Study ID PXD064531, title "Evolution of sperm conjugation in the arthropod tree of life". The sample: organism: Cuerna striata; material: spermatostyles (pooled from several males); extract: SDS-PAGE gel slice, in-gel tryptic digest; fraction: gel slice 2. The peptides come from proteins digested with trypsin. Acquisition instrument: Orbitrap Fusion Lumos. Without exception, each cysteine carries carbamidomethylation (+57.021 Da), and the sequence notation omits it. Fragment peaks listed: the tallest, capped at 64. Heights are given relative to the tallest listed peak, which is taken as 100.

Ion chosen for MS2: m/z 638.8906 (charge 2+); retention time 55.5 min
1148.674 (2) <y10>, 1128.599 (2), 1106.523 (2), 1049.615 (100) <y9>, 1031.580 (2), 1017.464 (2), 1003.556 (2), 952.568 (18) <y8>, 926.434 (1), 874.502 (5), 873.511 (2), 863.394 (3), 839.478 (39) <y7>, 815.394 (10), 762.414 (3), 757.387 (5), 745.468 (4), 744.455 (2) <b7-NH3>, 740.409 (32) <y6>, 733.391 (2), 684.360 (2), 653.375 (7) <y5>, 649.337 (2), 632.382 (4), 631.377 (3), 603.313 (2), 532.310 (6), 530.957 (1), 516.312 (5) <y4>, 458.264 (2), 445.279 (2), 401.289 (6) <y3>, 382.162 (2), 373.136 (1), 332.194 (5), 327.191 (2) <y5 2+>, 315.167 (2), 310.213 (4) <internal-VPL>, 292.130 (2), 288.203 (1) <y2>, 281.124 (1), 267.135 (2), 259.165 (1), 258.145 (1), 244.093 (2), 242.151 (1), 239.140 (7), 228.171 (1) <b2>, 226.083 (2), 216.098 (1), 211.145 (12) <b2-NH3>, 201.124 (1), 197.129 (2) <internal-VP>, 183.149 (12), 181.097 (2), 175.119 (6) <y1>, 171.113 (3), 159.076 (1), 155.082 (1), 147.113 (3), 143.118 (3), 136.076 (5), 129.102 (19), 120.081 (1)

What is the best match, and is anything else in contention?
KVPLVSHDLIR
Match confidence: very high, 99%
Another precursor seems to contribute: GTNEELVSIGQK, charge 2, m/z 637.83; its peaks: 147.11 is y1; 159.08 is b2; 332.19 is y3; 445.28 is y4; 532.31 is y5; 631.38 is y6; 873.51 is y8